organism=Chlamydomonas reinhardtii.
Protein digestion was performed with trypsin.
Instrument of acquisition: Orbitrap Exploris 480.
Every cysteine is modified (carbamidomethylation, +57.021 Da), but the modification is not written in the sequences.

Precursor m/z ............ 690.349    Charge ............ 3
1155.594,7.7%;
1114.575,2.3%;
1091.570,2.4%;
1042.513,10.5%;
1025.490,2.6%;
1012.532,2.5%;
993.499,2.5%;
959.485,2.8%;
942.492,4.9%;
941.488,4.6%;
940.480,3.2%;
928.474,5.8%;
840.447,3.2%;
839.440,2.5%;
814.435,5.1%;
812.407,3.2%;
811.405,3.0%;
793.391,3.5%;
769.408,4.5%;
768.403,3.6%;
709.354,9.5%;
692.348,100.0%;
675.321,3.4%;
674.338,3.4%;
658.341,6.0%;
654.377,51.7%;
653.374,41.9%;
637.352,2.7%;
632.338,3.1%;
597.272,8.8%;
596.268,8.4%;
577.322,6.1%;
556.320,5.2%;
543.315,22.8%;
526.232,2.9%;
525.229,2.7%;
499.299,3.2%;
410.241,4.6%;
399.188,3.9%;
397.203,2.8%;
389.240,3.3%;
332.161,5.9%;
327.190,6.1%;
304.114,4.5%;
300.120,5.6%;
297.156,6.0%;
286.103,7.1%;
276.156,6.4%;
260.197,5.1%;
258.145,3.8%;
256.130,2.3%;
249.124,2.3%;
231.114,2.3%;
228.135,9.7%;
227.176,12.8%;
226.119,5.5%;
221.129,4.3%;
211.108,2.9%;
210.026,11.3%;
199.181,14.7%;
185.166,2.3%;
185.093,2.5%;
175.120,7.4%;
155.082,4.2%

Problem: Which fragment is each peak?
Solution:
y1 +R	175.120
y4 +PLN	499.299
y5 +G	556.320
y6 +P	653.374
y6²⁺	327.190
y7 +D	768.403
y8 +A	839.440
y9 +T	940.480
b2 +PS	185.093
b3 +D	300.120
b5 +PQ	525.229
b6 +A	596.268
b7 +I	709.354
internal PQA	297.156
internal PQAI	410.241

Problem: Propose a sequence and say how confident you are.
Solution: PSDPQAITFTATADPGPLNR, confident